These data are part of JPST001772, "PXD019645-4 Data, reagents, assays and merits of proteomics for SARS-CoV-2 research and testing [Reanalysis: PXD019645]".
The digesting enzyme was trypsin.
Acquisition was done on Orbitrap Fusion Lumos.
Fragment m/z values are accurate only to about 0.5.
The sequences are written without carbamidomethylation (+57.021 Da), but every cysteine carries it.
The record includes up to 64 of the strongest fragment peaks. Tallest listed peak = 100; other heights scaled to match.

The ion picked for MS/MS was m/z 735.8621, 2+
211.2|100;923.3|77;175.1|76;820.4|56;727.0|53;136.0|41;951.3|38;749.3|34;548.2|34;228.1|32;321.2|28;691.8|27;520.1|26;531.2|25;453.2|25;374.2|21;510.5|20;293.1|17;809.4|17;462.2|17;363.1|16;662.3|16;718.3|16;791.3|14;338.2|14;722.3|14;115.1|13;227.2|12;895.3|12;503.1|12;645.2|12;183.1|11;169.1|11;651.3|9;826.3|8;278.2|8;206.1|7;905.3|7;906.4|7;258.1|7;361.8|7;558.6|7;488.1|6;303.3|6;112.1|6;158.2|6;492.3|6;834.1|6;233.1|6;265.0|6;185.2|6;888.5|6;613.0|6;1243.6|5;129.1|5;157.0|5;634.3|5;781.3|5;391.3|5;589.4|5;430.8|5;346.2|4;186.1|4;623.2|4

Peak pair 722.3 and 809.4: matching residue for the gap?
That is a gap of 87.1, so it matches serine (S) (residue mass 87.0).

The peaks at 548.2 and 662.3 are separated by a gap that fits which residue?
Observed difference: 114.1. Matching residue: asparagine (N). Residue mass: 114.0.

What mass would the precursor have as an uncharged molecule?
1469.710 Da [(m/z − 1.00728) × 2].

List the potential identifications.
ARYEMASNPLYR
Confidence: 0.99

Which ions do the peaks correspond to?
- 175.1: y1+
- 338.2: y2+
- 548.2: y4+
- 662.3: y5+
- 749.3: y6+
- 820.4: y7+
- 951.3: y8+
- 1243.6: y10+
- 228.1: b2+
- 391.3: b3+
- 520.1: b4+
- 651.3: b5+
- 722.3: b6+
- 809.4: b7+
- 923.3: b8+
- 462.2: b8++
- 157.0: y1-H2O+
- 321.2: y2-NH3+
- 531.2: y4-NH3+
- 645.2: y5-NH3+
- 211.2: b2-NH3+
- 374.2: b3-NH3+
- 503.1: b4-NH3+
- 634.3: b5-NH3+
- 791.3: b7-H2O+
- 905.3: b8-H2O+
- 363.1: a3+
- 492.3: a4+
- 623.2: a5+
- 781.3: a7+
- 727.0: p-H2O++
- 136.0: Imm-Y